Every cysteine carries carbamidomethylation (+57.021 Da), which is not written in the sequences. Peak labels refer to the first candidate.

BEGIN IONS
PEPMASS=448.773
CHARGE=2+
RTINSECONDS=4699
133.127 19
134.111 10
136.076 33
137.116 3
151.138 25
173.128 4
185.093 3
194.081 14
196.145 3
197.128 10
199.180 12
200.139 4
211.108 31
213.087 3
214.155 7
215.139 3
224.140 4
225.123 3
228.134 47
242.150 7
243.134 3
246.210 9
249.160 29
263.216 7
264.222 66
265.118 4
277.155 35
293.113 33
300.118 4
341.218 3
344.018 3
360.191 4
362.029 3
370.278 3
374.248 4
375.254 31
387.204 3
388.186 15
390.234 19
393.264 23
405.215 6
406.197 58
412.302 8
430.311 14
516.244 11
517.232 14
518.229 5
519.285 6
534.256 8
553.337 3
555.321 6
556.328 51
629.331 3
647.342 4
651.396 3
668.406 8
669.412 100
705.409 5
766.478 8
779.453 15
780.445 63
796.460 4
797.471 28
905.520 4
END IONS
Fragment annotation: y(1) +K(+4) at 151.138, y(2) +L at 264.222, y(3) +E at 393.264, y(4) +Y at 556.328, y(5) +L at 669.412, y(6) +Q at 797.471, b(2) +VQ at 228.134, b(3) +L at 341.218, y(1)-H2O at 133.127, y(1)-NH3 at 134.111, y(2)-H2O at 246.210, y(3)-H2O at 375.254, y(5)-H2O at 651.396, y(6)-H2O at 779.453, y(6)-NH3 at 780.445, y(6)-H2O^2 at 390.234, b(2)-NH3 at 211.108, a(2) at 200.139, QL-CO internal at 214.155, EL-CO internal at 215.139, EL-H2O internal at 225.123, QL internal at 242.150, EL internal at 243.134, LY-CO internal at 249.160, YE-CO internal at 265.118, LY internal at 277.155, YE internal at 293.113, LYE-H2O internal at 388.186, QLY internal at 405.215, LYE internal at 406.197, LYEL internal at 519.285, QLYE internal at 534.256, imm. Y at 136.076
Ranking:
#1 VQLYELK(+4) (very high)
Elemental formula: C42H65[2H]4N9O12
Explained intensity: 81%
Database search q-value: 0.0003
Protein: Pre-mRNA-splicing factor 38B (PRPF38B, Q5VTL8)
Species: Homo sapiens
Measured neutral mass: 895.531 Da
Order taken from the database: none

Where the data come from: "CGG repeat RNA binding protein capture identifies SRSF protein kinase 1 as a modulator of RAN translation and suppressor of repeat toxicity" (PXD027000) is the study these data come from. The sample was sourced from Homo sapiens. The study captures proteins bound to CGG repeat RNA inside cells to find regulators of repeat-associated non-AUG (RAN) translation in FXTAS. HEK293T cells were SILAC-labelled, with light cells expressing a PP7-tagged AUG-nLuc control RNA, medium cells a CGG100 repeat RNA and heavy cells a GGGGCC70 repeat RNA. Tagged RNAs were pulled down via FLAG-tagged PP7 coat protein under basal conditions or after thapsigargin-induced stress, in two independent experiments. Triplex SILAC HEK293T, PP7-tagged RNA baits captured with PCP-3xFLAG on M2 FLAG beads; on-bead DTT reduction and trypsin digestion; 50 cm PepMap C18 nano-LC, 180 min gradient; Orbitrap Fusion. Sample conditions: strain: HEK293T; material: cells; extract: FLAG pull-down of PP7-tagged RNA. The proteins underwent trypsin digestion. Mass spectrometer: Orbitrap Fusion. Fragmentation method: HCD.